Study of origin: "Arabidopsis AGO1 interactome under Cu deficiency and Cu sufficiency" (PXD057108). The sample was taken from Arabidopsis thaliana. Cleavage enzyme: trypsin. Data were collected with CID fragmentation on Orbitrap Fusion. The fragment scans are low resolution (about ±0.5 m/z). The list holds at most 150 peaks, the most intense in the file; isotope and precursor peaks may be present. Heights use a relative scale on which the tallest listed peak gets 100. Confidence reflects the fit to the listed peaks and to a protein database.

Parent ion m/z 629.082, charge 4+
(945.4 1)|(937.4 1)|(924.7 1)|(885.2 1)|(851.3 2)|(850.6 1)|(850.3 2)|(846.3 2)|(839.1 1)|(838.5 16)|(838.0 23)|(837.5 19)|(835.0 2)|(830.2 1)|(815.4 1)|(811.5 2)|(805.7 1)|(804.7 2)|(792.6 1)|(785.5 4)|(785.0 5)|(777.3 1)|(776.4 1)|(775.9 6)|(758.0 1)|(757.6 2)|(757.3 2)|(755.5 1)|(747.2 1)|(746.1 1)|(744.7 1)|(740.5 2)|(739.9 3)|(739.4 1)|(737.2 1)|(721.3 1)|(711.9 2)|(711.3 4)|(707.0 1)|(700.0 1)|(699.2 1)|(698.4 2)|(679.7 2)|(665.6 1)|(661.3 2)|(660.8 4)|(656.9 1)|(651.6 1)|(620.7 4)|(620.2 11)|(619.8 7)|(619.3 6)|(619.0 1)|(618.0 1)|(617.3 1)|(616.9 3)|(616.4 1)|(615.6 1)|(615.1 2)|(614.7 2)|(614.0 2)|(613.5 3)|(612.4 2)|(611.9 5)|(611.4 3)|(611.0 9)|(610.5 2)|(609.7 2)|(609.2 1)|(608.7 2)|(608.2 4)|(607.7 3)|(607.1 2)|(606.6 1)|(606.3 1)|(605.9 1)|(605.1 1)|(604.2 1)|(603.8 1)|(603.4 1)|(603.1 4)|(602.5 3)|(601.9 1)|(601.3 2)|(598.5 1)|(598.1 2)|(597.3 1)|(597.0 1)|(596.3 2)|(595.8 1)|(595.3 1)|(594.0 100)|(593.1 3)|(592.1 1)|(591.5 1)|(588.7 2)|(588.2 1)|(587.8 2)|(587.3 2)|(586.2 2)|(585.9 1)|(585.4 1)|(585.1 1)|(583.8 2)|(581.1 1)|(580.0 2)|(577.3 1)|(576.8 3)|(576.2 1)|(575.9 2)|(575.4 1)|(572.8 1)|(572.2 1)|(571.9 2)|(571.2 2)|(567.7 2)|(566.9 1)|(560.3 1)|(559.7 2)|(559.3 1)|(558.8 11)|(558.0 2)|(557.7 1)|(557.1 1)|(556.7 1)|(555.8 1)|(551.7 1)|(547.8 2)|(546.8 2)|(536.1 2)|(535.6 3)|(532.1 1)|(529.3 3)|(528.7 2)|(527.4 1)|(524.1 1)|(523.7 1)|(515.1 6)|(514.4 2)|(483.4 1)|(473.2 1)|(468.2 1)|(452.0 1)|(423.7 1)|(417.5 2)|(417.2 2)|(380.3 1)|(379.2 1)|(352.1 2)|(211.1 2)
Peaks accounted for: 620.2 a7, 785.0 y14++, 711.3 y13++, 660.8 y12++, 529.3 y4
What it could be:
1. TSDDTGAVVVFTAPPGFKPPEPKR: fairly high
Molecular formula: C114H177N29O35
Theoretical neutral mass: 2512.2962 Da
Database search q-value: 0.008
Neutral mass: 2512.299 Da
Residues whose order the peaks leave open: T1-V10, A13-P20, E21-R24